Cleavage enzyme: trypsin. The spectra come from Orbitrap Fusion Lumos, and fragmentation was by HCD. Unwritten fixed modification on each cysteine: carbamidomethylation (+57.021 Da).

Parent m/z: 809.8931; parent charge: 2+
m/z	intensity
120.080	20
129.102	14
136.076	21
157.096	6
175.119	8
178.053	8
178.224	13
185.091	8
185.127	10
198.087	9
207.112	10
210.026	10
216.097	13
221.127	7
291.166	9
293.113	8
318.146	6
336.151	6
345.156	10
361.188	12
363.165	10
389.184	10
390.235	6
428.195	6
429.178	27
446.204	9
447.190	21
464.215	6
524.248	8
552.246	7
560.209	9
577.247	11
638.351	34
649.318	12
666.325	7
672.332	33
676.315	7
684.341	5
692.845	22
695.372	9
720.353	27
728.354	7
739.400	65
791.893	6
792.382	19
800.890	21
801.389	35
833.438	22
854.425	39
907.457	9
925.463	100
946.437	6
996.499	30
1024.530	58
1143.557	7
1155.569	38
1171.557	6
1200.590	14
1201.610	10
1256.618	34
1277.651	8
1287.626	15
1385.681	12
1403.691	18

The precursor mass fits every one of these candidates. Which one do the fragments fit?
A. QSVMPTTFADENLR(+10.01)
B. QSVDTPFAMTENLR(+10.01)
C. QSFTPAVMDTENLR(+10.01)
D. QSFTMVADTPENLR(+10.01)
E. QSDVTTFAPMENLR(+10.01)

Which one? D, QSFTMVADTPENLR(+10.01). A count of matched b and y ions gives 4 for A, 3 for B, 7 for C, 12 for D and 4 for E.

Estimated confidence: 0.99
Fragment assignments: imm F at 120.080, y1 at 185.127, b2-H2O at 198.087, b2 at 216.097, b3-H2O at 345.156, b3 at 363.165, b4-H2O at 446.204, b4-NH3 at 447.190, b4 at 464.215, b5-H2O at 577.247, y5 at 638.351, b6-H2O at 676.315, y6 at 739.400, prec-H2O 2+ at 800.890, prec-H2O 2+ M+1 at 801.389, y7 at 854.425, y8-H2O at 907.457, y8 at 925.463, y9 at 1024.530, y10 at 1155.569, y11 at 1256.618, y12-H2O at 1385.681, y12 at 1403.691